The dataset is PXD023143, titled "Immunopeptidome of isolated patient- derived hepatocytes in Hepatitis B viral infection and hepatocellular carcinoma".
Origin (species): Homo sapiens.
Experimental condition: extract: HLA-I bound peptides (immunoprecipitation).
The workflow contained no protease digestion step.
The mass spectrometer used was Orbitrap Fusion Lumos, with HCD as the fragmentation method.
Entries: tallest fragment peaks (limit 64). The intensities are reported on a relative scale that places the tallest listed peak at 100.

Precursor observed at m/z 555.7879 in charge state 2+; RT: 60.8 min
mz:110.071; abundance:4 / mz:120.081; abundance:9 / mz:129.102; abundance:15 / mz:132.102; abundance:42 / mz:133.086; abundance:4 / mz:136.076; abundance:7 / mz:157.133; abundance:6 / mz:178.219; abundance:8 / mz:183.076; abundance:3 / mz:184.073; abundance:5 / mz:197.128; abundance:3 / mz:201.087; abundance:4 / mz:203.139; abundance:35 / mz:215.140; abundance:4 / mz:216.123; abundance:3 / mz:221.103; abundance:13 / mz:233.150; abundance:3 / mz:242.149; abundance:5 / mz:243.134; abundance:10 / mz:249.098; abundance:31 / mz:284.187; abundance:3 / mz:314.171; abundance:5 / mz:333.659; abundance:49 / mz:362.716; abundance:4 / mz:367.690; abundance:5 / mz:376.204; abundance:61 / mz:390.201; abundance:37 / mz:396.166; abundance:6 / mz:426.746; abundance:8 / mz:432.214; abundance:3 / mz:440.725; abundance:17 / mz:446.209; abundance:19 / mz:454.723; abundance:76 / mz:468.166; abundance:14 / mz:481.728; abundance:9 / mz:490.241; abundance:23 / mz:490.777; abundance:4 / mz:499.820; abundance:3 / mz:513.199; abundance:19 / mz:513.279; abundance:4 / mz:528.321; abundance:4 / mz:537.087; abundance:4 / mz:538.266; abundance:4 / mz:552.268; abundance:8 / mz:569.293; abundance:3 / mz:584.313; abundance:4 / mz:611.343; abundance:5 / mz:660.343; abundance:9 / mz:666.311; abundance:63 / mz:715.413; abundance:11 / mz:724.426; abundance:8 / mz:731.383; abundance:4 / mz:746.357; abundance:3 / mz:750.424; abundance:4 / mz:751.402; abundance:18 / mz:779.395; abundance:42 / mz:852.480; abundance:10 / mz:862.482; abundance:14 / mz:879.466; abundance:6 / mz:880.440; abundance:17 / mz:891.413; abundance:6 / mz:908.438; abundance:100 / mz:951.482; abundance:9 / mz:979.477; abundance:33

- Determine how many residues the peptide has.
  9 amino acid residues.

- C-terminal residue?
  Leucine or isoleucine, written L/I.

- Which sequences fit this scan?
  [Gln->pyro-Glu]-QHFRNLEAL
Reliability: high, 99%

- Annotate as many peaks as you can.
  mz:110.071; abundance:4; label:Imm-H / mz:120.081; abundance:9; label:Imm-F / mz:129.102; abundance:15; label:? / mz:132.102; abundance:42; label:y1 / mz:133.086; abundance:4; label:? / mz:136.076; abundance:7; label:? / mz:157.133; abundance:6; label:? / mz:178.219; abundance:8; label:? / mz:183.076; abundance:3; label:EA-H2O internal / mz:184.073; abundance:5; label:? / mz:197.128; abundance:3; label:? / mz:201.087; abundance:4; label:EA internal / mz:203.139; abundance:35; label:y2 / mz:215.140; abundance:4; label:LE-CO internal / mz:216.123; abundance:3; label:? / mz:221.103; abundance:13; label:a2 / mz:233.150; abundance:3; label:? / mz:242.149; abundance:5; label:? / mz:243.134; abundance:10; label:LE internal / mz:249.098; abundance:31; label:b2 / mz:284.187; abundance:3; label:? / mz:314.171; abundance:5; label:y3-H2O / mz:333.659; abundance:49; label:b5^2 / mz:362.716; abundance:4; label:? / mz:367.690; abundance:5; label:? / mz:376.204; abundance:61; label:? / mz:390.201; abundance:37; label:b6^2 / mz:396.166; abundance:6; label:b3 / mz:426.746; abundance:8; label:? / mz:432.214; abundance:3; label:? / mz:440.725; abundance:17; label:? / mz:446.209; abundance:19; label:b7-NH3^2 / mz:454.723; abundance:76; label:b7^2 / mz:468.166; abundance:14; label:? / mz:481.728; abundance:9; label:b8-NH3^2 / mz:490.241; abundance:23; label:b8^2 / mz:490.777; abundance:4; label:? / mz:499.820; abundance:3; label:? / mz:513.199; abundance:19; label:? / mz:513.279; abundance:4; label:RNLE internal / mz:528.321; abundance:4; label:? / mz:537.087; abundance:4; label:? / mz:538.266; abundance:4; label:? / mz:552.268; abundance:8; label:b4 / mz:569.293; abundance:3; label:? / mz:584.313; abundance:4; label:? / mz:611.343; abundance:5; label:? / mz:660.343; abundance:9; label:? / mz:666.311; abundance:63; label:b5 / mz:715.413; abundance:11; label:y6 / mz:724.426; abundance:8; label:? / mz:731.383; abundance:4; label:? / mz:746.357; abundance:3; label:? / mz:750.424; abundance:4; label:? / mz:751.402; abundance:18; label:a6 / mz:779.395; abundance:42; label:b6 / mz:852.480; abundance:10; label:? / mz:862.482; abundance:14; label:y7 / mz:879.466; abundance:6; label:? / mz:880.440; abundance:17; label:a7 / mz:891.413; abundance:6; label:b7-NH3 / mz:908.438; abundance:100; label:b7 / mz:951.482; abundance:9; label:a8 / mz:979.477; abundance:33; label:b8